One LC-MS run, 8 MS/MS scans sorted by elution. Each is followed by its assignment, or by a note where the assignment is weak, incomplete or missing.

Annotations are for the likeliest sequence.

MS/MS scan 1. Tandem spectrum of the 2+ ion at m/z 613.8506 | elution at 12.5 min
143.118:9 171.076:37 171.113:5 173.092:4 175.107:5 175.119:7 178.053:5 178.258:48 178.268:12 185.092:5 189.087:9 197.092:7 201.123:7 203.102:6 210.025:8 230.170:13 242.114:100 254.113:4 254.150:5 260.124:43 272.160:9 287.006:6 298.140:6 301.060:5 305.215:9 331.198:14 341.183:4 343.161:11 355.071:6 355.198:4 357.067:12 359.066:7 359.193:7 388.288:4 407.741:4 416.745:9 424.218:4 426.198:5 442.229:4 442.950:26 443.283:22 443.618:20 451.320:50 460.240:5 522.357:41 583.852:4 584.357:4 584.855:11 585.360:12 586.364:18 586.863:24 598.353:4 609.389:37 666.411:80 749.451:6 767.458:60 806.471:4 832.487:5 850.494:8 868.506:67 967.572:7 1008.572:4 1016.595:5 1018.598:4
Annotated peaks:
  143.118 internal AV-CO
  171.076 b2-H2O
  171.113 internal AV
  173.092 internal TA
  175.107 internal TT-CO
  185.092 internal TT-H2O
  189.087 b2
  201.123 internal VT
  203.102 internal TT
  242.114 b3-H2O
  254.150 internal TAV-H2O
  260.124 b3
  272.160 internal TAV
  305.215 whole tag
  331.198 a4
  341.183 b4-H2O
  359.193 b4
  442.229 b5-H2O
  451.320 y1
  460.240 b5
  522.357 y2
  609.389 y3
  666.411 y4
  749.451 y5-H2O
  767.458 y5
  850.494 y6-H2O
  868.506 y6
  967.572 y7
Top candidate: STAVTTGSAK(+304.21) - very strong, 99%

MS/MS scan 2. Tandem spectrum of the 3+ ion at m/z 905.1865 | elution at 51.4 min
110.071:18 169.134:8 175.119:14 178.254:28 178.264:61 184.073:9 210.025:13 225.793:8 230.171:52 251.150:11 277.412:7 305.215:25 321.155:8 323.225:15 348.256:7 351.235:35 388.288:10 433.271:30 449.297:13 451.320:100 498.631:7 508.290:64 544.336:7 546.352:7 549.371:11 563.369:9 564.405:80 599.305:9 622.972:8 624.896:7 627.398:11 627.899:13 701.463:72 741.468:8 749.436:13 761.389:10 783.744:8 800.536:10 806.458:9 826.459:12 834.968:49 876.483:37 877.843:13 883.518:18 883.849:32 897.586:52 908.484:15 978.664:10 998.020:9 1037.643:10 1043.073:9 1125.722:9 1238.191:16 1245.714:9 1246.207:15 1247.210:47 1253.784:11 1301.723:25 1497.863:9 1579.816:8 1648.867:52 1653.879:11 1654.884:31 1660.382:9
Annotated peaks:
  110.071 imm. H
  251.150 internal HL
  305.215 whole tag
  351.235 y3++
  433.271 b1
  449.297 y5++
  451.320 y1
  563.369 b4++
  564.405 y2
  627.398 b5++
  627.899 b5++ 13C
  701.463 y3
  749.436 b7++
  800.536 y4
  806.458 b8++
  826.459 b9-NH3++
  834.968 b9++
  883.518 parent-CH4SO+++
  883.849 parent-CH4SO+++ 13C
  897.586 y5
  908.484 b10++
  978.664 b3
  998.020 b12-NH3++
  1037.643 y7-CH4SO
  1125.722 b4
  1253.784 b5
  1497.863 b7
Top candidate: (+304.21)-QK(+304.21)LFQEDNGM(+15.99)PVHLK(+304.21) picked at isotope +1 - very strong, 99%

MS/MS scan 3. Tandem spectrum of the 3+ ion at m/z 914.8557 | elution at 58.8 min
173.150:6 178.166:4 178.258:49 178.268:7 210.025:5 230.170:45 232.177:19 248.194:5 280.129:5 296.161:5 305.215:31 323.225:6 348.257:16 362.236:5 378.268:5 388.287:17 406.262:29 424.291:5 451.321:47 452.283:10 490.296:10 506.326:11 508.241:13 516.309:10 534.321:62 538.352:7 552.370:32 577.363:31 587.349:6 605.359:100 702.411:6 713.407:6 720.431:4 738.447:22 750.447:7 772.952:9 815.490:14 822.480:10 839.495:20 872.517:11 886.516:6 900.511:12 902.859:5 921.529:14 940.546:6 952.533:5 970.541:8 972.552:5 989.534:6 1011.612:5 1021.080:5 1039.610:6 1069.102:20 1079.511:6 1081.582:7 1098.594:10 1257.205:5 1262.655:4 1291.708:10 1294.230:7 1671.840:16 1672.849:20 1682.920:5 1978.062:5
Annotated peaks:
  296.161 internal PPT
  305.215 whole tag
  378.268 a1
  406.262 b1
  451.321 y1
  506.326 a2
  508.241 internal PPTPD
  516.309 b2-H2O
  534.321 b2
  552.370 y2
  577.363 a3
  587.349 b3-H2O
  605.359 b3
  702.411 b4
  720.431 y3-H2O
  738.447 y3
  772.952 b9++
  815.490 y8++
  822.480 b10++
  839.495 y4
  872.517 a6
  886.516 b11++
  900.511 b6
  921.529 y10++
  940.546 internal PPTPDK(+304.21)
  952.533 y5-H2O
  970.541 y5
  1069.102 y13++
  1098.594 y6
Top candidate: (+304.21)-TQAPPTPDK(+304.21)VQMTWTK(+304.21) picked at isotope +1 - very strong, 99%

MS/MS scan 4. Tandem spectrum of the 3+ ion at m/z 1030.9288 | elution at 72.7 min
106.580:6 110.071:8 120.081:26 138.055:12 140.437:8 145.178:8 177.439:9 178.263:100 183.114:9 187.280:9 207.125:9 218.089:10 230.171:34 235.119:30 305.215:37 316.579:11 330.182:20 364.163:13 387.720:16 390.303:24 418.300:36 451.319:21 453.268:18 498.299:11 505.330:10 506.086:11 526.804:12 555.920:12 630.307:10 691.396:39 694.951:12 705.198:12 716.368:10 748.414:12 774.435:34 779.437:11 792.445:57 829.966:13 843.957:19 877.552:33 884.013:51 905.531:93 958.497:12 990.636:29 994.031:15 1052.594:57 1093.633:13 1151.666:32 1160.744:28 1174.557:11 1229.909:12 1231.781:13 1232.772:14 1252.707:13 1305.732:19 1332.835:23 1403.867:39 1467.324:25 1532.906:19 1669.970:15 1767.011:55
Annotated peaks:
  110.071 imm. H
  120.081 imm. F
  207.125 internal PH-CO
  235.119 internal PH
  305.215 whole tag
  364.163 internal PHE
  390.303 a1
  418.300 b1
  451.319 y1
  505.330 b2
  691.396 b4
  774.435 b5-H2O
  779.437 b12++
  792.445 b5
  843.957 b13++
  877.552 y5
  884.013 y14++
  905.531 b6
  990.636 y6
  994.031 b17++
  1052.594 b7
  1151.666 b8
  1160.744 y8
  1231.781 y9
  1252.707 b9
  1305.732 b10-H2O
  1332.835 y10
  1403.867 y11
  1532.906 y12
  1669.970 y13
  1767.011 y14
Top candidate: (+304.21)-ISGETIFVTAPHEATAGIIGVNRK(+304.21) picked at isotope +1 - very strong, 99%

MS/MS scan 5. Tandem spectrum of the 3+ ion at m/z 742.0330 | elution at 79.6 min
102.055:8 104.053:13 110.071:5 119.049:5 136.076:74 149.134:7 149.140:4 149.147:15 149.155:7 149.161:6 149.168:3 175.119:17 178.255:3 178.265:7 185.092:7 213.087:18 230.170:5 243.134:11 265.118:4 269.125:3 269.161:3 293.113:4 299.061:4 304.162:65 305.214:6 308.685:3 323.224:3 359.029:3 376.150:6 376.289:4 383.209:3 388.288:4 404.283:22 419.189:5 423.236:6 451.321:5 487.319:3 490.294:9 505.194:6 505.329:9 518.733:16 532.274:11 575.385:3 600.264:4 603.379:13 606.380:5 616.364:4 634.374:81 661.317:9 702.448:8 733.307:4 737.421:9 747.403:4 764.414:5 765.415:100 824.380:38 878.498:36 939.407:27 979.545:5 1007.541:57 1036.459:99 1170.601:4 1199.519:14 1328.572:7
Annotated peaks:
  102.055 imm. E
  104.053 imm. M
  136.076 imm. Y
  175.119 y1
  243.134 internal LE
  265.118 internal EY-CO
  293.113 internal EY
  304.162 y2
  305.214 whole tag
  376.289 a1
  404.283 b1
  419.189 y3
  487.319 b2-H2O
  505.329 b2
  532.274 y4
  606.380 a3
  616.364 b3-H2O
  634.374 b3
  661.317 y5
  737.421 a4
  747.403 b4-H2O
  765.415 b4
  824.380 y6
  878.498 b5
  939.407 y7
  979.545 a6
  1007.541 b6
  1170.601 b7
Top candidate: (+304.21)-VTEMLEYP(+15.99)DYELDER picked at isotope +2 - moderate, 80%; else (+304.21)-VTEM(+15.99)LEYPDYELDER picked at isotope +2 - very weak, 10%
The peaks do not settle the modification site.

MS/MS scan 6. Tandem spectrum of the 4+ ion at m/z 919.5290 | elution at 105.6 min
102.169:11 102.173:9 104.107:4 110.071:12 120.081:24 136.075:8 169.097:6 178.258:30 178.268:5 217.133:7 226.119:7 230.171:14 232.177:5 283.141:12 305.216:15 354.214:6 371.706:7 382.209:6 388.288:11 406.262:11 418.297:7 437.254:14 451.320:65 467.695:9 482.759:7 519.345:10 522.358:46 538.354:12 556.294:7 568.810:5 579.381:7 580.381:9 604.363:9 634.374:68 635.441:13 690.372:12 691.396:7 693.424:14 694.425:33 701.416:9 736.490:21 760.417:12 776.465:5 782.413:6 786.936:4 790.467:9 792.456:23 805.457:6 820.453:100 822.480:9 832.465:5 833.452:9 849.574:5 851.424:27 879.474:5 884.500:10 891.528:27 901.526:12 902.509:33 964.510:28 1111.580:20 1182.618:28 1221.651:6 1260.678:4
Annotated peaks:
  120.081 imm. F
  283.141 internal PAN
  305.216 whole tag
  382.209 internal PANV
  418.297 b1
  451.320 y1
  522.358 y2
  604.363 b3
  635.441 y3
  691.396 b4
  736.490 y4
  849.574 y5
  851.424 b5
  964.510 b6
  1111.580 b7
  1182.618 b8
  1221.651 b17++
Top candidate: (+304.21)-LGESC(+57.02)IFAPANVTSEK(+304.21)EIQAALTLAK(+304.21) picked at isotope +1 - very strong, 98%

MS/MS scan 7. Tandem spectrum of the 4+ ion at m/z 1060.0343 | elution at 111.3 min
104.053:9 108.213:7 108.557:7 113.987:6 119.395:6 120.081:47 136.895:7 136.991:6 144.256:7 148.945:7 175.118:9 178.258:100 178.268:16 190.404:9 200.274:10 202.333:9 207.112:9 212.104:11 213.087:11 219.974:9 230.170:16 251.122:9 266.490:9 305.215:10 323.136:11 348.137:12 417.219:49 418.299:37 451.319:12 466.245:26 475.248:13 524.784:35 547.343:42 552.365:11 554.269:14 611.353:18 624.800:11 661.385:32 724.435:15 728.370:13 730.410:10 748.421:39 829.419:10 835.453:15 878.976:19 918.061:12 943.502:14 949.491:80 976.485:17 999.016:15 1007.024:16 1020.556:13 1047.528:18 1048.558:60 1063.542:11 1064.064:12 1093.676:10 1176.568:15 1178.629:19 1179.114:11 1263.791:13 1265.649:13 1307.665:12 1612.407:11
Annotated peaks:
  104.053 imm. M
  120.081 imm. F
  175.118 y1
  305.215 whole tag
  417.219 y3
  418.299 b1
  547.343 b2
  661.385 b4
  728.370 y6-CH4SO
  730.410 b5-H2O
  748.421 b5
  829.419 y7-CH4SO
  835.453 b6
  949.491 b7
  976.485 y8-CH4SO
  1047.528 y9-CH4SO
  1048.558 b8
  1176.568 y10-CH4SO
  1265.649 b10-NH3
Top candidate: (+304.21)-IEGGSSNVFSMFEQTQIQEFK(+304.21)EAFTIM(+15.99)DQNR picked at isotope +1 - moderate, 65%; else (+304.21)-IEGGSSNVFSM(+15.99)FEQTQIQEFK(+304.21)EAFTIMDQNR picked at isotope +1 - very weak, 25%
The peaks do not settle the modification site.

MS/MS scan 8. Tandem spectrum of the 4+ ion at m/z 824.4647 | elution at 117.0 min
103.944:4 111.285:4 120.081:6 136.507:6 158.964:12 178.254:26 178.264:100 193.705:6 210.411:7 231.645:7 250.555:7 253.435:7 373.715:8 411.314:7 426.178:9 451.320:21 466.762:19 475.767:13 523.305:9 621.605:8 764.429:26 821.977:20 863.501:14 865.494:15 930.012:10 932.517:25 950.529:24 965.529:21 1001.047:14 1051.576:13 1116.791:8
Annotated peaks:
  120.081 imm. F
  451.320 y1
  764.429 b5
  821.977 y11++
  863.501 b6
  865.494 y12++
  930.012 y13++
  932.517 b7-H2O
  950.529 b7
  965.529 y14++
  1001.047 y15++
  1051.576 y16++
Top candidate: (+304.21)-MGASLVSIETAAESSFLSYRVEPLK(+304.21) picked at isotope +1 - strong, 90%

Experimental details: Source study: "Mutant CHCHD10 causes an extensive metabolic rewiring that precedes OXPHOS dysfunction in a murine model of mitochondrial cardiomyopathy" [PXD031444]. Taxonomy: Mus musculus. Recorded for this sample: material: heart. Proteins were cut into peptides with trypsin. Spectra from Orbitrap Fusion Lumos, fragmentation method HCD.